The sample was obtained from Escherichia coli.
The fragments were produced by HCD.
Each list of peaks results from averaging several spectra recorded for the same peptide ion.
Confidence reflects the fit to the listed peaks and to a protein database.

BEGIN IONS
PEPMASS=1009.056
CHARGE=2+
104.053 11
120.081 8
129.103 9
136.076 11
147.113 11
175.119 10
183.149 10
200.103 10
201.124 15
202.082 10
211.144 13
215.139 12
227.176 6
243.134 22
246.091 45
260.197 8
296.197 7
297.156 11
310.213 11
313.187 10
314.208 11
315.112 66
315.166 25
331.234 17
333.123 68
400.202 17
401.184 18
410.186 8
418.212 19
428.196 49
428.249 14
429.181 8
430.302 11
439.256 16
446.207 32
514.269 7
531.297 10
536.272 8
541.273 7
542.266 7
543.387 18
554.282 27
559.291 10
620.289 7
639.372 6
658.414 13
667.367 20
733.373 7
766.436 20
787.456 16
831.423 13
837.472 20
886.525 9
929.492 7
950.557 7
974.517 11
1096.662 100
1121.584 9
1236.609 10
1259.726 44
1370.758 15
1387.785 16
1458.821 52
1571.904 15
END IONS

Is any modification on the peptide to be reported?
No, nothing to report.

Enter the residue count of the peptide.
Residue count: 18.

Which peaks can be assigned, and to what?
104.053 [imm M] | 129.103 [y1-H2O] | 136.076 [imm Y] | 147.113 [y1] | 183.149 [int(PL-CO)] | 200.103 [int(AQ)] | 201.124 [int(SL)] | 202.082 [int(NS)] | 211.144 [int(PL)] | 227.176 [int(LI)] | 246.091 [b2] | 260.197 [y2] | 297.156 [int(NSL-H2O)] | 310.213 [int(PLV)] | 313.187 [int(IAQ)] | 314.208 [y3-NH3] | 315.112 [b3-H2O] | 315.166 [int(NSL)] | 331.234 [y3] | 333.123 [b3] | 418.212 [a4] | 428.196 [b4-H2O] | 428.249 [int(NSLI)] | 429.181 [b4-NH3] | 430.302 [y4] | 439.256 [int(PLVE)] | 446.207 [b4] | 531.297 [a5] | 542.266 [b5-NH3] | 543.387 [y5] | 554.282 [int(PLVED)] | 559.291 [b5] | 658.414 [y6] | 667.367 [int(PLVEDL)] | 787.456 [y7] | 886.525 [y8] | 1096.662 [y10] | 1259.726 [y11] | 1370.758 [y12-NH3] | 1387.785 [y12] | 1458.821 [y13] | 1571.904 [y14]

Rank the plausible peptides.
MNSLIAQYPLVEDLVALK
Match confidence: almost certain